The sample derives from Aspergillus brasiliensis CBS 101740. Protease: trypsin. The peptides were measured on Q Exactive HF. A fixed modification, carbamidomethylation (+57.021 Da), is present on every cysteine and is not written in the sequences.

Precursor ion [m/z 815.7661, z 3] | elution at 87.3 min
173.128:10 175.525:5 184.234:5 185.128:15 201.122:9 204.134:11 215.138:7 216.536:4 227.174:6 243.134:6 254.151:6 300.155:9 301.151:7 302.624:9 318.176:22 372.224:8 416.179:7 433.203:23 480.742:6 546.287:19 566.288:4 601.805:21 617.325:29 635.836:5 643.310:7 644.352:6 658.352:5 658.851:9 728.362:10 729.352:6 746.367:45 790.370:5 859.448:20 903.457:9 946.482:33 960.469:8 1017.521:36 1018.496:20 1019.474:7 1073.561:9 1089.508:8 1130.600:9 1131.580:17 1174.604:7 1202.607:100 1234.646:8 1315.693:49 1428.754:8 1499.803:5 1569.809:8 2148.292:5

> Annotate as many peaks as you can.
204.134 y2 +GK, 318.176 y3 +N, 433.203 y4 +D, 546.287 y5 +L, 617.325 y6 +A, 746.367 y7 +E, 859.448 y8 +I, 946.482 y9 +S, 1017.521 y10 +A, 1130.600 y11 +L, 185.128 b2 +LA, 300.155 b3 +D, 960.469 b8, 480.742 b8++, 1073.561 b9 +L, 1202.607 b10 +E, 601.805 b10++, 1315.693 b11 +I, 658.352 b11++, 1428.754 b12 +L, 1499.803 b13 +A, 301.151 y3-NH3, 416.179 y4-NH3, 728.362 y7-H2O, 1569.809 b14-NH3, 1174.604 a10, 173.128 int SI-CO, 201.122 int SI, 215.138 int LE-CO, 227.174 int IL, 243.134 int LE

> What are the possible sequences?
LADLFERDLEILASIEALDNGK
Posterior probability: 0.99

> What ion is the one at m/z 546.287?
The ion y5 accounts for m/z 546.287: the last 5 residues (LDNGK), charge 1+.